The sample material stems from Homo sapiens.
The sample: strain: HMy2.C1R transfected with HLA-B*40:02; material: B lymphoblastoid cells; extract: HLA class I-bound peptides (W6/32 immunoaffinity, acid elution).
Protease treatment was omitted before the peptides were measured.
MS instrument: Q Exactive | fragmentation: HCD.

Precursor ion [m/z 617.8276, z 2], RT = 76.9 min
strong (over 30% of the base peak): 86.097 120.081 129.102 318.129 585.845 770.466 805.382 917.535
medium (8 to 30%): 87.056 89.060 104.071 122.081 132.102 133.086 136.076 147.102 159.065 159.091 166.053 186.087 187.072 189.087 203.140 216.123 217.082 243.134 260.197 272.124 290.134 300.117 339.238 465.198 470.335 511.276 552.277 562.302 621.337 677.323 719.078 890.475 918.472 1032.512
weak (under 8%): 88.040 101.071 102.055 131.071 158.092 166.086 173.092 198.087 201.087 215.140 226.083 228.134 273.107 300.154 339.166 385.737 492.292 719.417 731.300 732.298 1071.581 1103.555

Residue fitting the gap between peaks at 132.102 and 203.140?
Peak-to-peak difference 71.038; matches alanine (A), residue mass 71.037.

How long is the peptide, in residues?
Number of residues: 10.

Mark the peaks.
132.102: y1 +L
203.140: y2 +A
562.302: b4
677.323: b5 +D
339.166: b5²⁺
805.382: b6 +Q
918.472: b7 +L
1032.512: b8 +N
1103.555: b9 +A
552.277: b9²⁺
300.154: y3-NH3
890.475: a7
86.097: imm. L/I
87.056: imm. N
88.040: imm. D
101.071: imm. Q
102.055: imm. E
136.076: imm. Y

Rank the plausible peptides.
REYLDQLNAL - 99%

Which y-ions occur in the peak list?
y1 and y2.

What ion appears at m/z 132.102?
What appears at m/z 132.102 is y1, namely the last residue (L), charge 1+.